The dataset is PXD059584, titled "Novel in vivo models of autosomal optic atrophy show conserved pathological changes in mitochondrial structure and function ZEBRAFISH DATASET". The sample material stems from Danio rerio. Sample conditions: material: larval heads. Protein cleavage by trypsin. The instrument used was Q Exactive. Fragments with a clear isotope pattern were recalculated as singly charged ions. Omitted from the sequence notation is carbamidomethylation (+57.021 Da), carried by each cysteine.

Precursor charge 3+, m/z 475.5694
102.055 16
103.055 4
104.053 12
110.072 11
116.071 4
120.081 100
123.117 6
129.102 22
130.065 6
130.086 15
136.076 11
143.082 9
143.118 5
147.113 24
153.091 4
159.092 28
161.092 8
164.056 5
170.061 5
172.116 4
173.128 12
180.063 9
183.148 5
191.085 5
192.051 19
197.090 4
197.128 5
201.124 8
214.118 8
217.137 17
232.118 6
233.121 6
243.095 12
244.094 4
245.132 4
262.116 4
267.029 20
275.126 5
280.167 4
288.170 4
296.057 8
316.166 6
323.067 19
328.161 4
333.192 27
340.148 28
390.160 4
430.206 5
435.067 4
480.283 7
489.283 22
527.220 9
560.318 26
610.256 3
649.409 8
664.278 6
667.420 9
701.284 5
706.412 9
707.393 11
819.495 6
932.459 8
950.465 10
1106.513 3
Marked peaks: 147.113 [y1 +K], 333.192 [y2 +W], 489.283 [y4 +GV], 560.318 [y5 +A], 707.393 [y6 +F], 950.465 [y8 +NE], 214.118 [b3 +GGV], 328.161 [b4 +N], 129.102 [y1-18], 130.086 [y1-17], 316.166 [y2-17], 932.459 [y8-18], 701.284 [b7-17], 244.094 [int. NE], 262.116 [int. NF], 102.055 [imm E], 120.081 [imm F], 159.092 [imm W]
Rank 1: GGVNFNEFAGVWK, confident, 99%
PTMs: none
Calculated mass: 1423.6884 Da
Cleavages seen: 8 of 12
Protein match: Programmed cell death protein 6 (pdcd6, Q7T3D5)
Precursor neutral mass: 1423.686 Da